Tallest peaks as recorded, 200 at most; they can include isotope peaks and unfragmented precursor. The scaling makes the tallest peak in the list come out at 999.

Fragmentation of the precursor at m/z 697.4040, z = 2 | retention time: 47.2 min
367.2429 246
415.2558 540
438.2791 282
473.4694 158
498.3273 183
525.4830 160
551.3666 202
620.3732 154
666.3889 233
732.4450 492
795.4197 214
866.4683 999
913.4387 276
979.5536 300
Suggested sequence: PGVIALDEAIPVTV
Est. probability: 0.90
Calculated monoisotopic mass: 1392.7864 Da | Matched intensity: 68% | Bonds covered: 7 of 13 | Precursor neutral mass: 1392.793 Da | Termini: one end was not made by the enzyme
Peak labels:
415.2558  y4
367.2429  b4
438.2791  b5
551.3666  b6
666.3889  b7
795.4197  b8
866.4683  b9
979.5536  b10

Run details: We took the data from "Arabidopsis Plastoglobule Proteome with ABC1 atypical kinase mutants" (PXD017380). Source organism: Arabidopsis thaliana. Sample details: strain: Col-0; time: 2.5 weeks growth; medium: soil, 16 hour photoperiod. The sample was digested using trypsin. The mass spectrometer was Q Exactive.